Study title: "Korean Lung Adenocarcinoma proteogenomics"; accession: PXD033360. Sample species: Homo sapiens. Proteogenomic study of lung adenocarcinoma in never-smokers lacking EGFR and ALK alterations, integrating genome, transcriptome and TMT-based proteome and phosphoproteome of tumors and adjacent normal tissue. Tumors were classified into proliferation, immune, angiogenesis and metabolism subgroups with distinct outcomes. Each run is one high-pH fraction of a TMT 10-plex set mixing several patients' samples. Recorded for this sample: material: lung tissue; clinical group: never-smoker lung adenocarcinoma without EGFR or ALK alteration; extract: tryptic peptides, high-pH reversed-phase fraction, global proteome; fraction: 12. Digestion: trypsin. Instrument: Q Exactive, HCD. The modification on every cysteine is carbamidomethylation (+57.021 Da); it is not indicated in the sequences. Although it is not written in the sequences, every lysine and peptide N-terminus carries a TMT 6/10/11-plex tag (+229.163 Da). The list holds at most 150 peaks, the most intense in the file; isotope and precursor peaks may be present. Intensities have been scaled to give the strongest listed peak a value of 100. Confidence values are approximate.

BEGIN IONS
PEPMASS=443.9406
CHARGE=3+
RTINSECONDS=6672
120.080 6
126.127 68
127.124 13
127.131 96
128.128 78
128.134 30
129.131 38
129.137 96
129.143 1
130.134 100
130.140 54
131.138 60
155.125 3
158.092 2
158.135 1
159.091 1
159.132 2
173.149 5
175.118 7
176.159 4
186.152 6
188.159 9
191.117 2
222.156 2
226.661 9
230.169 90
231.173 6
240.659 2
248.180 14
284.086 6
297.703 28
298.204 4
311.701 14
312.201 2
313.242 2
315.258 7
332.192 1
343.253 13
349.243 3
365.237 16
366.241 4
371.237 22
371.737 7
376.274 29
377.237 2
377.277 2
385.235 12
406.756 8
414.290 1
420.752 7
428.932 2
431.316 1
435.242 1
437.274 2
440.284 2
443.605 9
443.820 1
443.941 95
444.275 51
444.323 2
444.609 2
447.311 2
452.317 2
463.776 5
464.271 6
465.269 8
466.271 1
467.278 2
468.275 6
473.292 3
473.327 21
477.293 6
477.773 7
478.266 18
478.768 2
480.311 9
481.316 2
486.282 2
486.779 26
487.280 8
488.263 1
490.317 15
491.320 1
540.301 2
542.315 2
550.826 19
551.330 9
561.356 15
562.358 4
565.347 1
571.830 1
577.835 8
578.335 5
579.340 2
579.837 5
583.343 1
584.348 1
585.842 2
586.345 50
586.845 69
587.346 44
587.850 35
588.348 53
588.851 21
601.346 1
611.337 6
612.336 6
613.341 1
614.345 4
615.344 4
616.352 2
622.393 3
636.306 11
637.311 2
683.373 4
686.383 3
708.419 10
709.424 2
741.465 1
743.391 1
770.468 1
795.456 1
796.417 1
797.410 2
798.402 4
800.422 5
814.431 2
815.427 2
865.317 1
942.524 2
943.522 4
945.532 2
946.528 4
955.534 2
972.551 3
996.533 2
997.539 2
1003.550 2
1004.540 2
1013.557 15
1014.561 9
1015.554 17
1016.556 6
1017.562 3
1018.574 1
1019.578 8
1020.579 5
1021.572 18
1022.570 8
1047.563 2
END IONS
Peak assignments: 120.080 is Imm-F, 126.127 is reporter ion, 127.124 is reporter ion, 127.131 is reporter ion, 128.128 is reporter ion, 128.134 is reporter ion, 129.131 is reporter ion, 129.137 is reporter ion, 129.143 is reporter ion, 130.134 is reporter ion, 130.140 is reporter ion, 131.138 is reporter ion, 230.169 is tag ion, 231.173 is tag ion M+1, 349.243 is a1, 376.274 is y1, 377.237 is b1, 377.277 is y1 M+1, 420.752 is b5(2+), 443.941 is prec(3+), 444.275 is prec(3+) M+1, 444.609 is prec(3+) M+2, 473.292 is y2-NH3, 477.293 is y6(2+), 477.773 is b6(2+), 490.317 is b2, 491.320 is b2 M+1
Assignment: FLHRGNK
Match confidence: 70%
Precursor neutral mass: 1328.800 Da